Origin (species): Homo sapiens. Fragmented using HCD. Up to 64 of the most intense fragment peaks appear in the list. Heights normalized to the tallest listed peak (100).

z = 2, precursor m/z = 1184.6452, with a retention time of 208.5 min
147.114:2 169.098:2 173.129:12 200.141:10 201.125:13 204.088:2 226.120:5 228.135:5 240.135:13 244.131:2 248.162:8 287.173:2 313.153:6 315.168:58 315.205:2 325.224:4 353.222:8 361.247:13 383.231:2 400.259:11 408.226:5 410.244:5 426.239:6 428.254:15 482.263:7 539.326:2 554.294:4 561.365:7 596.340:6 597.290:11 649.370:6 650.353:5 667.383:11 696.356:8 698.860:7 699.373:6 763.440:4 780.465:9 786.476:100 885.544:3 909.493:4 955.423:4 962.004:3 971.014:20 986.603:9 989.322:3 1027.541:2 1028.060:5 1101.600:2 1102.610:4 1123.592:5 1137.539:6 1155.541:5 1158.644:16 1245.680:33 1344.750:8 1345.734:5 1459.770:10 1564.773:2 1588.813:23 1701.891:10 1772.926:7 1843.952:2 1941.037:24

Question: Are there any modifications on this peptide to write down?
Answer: None to report.

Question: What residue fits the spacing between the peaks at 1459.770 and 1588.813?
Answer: Gap of 129.043 observed, consistent with residue mass 129.043 for glutamate (E).

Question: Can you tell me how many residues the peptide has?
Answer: It has 23 residues.

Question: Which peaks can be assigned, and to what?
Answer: 147.11 y1 +K, 248.16 y2 +T, 361.25 y3 +L, 561.37 y5 +SI, 786.48 y7 +PQ, 885.54 y8 +V, 986.60 y9 +T, 1101.60 y10 +D, 1158.64 y11 +G, 1245.68 y12 +S, 1344.75 y13 +V, 1459.77 y14 +D, 1588.81 y15 +E, 1701.89 y16 +I, 1772.93 y17 +A, 1843.95 y18 +A, 1941.04 y19 +P, 971.01 y19^2+, 1027.54 y20^2+ +L, 201.13 b2 +SL, 315.17 b3 +N, 428.25 b4 +L, 596.34 b6 +PA, 667.38 b7 +A, 780.47 b8 +I, 909.49 b9 +E, 1123.59 b11 +DV, 962.00 y19-H2O^2+, 410.24 b4-H2O, 649.37 b7-H2O, 650.35 b7-NH3, 763.44 b8-NH3, 1564.77 b16-H2O, 173.13 a2, 287.17 a3, 400.26 a4, 169.10 internal PA, 200.14 internal LN-CO, 226.12 internal PQ, 228.14 internal LN, 240.14 internal PAA, 244.13 internal VSG, 313.15 internal PQS, 353.22 internal LPAA, 426.24 internal TVPQ, 482.26 internal PAAIE, 597.29 internal PAAIED

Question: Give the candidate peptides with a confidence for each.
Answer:
1. SLNLPAAIEDVSGDTVPQSILTK 99%

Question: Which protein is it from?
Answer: Programmed cell death 6-interacting protein (PDCD6IP, Q8WUM4), residues 398 to 420.

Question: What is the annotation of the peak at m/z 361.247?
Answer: The peak at m/z 361.247 is y3: the last 3 residues (LTK), charge 1+.